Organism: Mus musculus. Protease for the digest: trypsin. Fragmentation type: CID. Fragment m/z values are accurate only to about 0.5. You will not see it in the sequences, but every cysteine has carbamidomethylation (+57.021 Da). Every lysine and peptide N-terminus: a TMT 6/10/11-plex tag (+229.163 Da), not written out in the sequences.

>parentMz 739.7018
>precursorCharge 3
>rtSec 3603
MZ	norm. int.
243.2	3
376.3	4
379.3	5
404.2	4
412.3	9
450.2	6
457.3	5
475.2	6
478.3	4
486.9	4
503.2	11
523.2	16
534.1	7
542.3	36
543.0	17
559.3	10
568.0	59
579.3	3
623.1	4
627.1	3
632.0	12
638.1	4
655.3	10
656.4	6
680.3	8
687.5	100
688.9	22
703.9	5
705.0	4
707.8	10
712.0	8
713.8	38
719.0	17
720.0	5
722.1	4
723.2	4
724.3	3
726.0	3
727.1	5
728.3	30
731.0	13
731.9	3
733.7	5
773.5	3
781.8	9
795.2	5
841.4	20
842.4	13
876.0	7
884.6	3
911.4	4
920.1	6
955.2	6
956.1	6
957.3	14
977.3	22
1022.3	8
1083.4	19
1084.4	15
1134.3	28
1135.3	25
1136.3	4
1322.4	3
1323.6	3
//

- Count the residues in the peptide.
  Residues: 17.

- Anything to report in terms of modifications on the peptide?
  No, none.

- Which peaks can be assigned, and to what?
  568.0,y10++
542.3,b7++
1134.3,y10
1135.3,y10 M+1
688.9,y12++
841.4,b5
1083.4,b7
1084.4,b7 M+1
842.4,b5 M+1
632.0,y11++
655.3,b4
781.8,y13++
712.0,b10++
680.3,y6
450.2,y4
955.2,b6
920.1,b14++
379.3,y3
795.2,y7
457.3,b2
733.7,prec-H2O+++
579.3,y5

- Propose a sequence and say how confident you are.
  LNPTWNQPNQDTEAGFR (0.99)

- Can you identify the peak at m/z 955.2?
  The ion b6 accounts for m/z 955.2: the first 6 residues (LNPTWN), charge 1+.